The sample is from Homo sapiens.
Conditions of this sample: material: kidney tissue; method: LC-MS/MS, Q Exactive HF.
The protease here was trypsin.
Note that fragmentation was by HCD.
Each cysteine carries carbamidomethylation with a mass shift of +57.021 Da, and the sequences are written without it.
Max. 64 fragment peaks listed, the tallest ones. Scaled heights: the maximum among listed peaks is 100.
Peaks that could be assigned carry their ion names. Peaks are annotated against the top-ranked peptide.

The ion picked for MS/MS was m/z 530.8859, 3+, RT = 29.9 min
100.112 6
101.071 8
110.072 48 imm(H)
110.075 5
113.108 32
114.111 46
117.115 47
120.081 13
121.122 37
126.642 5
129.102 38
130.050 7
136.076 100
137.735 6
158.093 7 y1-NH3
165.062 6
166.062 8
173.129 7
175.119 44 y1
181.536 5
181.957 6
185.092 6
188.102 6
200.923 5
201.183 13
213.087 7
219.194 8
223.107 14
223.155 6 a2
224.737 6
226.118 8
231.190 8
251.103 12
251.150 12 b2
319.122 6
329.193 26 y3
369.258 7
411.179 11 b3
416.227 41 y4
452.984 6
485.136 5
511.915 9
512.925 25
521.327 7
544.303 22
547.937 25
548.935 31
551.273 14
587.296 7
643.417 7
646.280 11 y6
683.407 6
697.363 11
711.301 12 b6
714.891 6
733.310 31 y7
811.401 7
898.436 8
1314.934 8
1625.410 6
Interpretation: IHCWGGM(ox)SDDSPGR
Match confidence: 99%
Formula: C64H95N21O23S2 | Monoisotopic mass: 1589.6351 Da | Measured neutral mass: 1589.636 Da